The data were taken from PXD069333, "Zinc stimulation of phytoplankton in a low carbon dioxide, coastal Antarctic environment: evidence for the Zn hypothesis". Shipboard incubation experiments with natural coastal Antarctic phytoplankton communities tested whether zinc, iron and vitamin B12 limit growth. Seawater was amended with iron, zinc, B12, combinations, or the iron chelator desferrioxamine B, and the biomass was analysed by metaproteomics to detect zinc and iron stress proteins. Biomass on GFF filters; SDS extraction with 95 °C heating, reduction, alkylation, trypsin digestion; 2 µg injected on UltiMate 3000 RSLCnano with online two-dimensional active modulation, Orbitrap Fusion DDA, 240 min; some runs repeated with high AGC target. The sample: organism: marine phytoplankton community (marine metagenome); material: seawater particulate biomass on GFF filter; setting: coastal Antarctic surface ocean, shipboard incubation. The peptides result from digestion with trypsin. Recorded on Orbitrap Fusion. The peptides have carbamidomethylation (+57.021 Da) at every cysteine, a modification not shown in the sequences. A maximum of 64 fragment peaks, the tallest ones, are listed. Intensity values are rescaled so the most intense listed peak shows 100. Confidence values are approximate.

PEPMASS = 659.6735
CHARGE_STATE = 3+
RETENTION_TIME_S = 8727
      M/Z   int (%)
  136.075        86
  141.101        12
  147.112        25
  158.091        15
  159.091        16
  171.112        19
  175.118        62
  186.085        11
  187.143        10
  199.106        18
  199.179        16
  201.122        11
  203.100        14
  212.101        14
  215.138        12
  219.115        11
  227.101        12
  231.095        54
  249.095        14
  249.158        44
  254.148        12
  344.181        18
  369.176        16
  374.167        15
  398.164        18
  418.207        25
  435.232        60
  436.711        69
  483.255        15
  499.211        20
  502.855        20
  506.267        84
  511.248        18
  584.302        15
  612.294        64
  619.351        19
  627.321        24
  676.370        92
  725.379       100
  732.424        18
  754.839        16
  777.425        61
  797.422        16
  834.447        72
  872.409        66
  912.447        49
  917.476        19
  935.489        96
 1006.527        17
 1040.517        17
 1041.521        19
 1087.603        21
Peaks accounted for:
y1+ 175.118
y3+ 435.232
y4+ 506.267
y5+ 619.351
y6+ 676.370
y7+ 777.425
y8+ 834.447
y9+ 935.489
b4+ 398.164
b5+ 499.211
b6+ 612.294
b7+ 725.379
b8+ 872.409
y1-NH3+ 158.091
y3-NH3+ 418.207
y9-H2O+ 917.476
a6+ 584.302
int(LG) 171.112
int(NA) 186.085
int(TI-CO) 187.143
int(PN) 212.101
int(TI) 215.138
Top hit: DPNATIIM[Oxidation]LGTGTGIAP[Oxidation]FR [75%]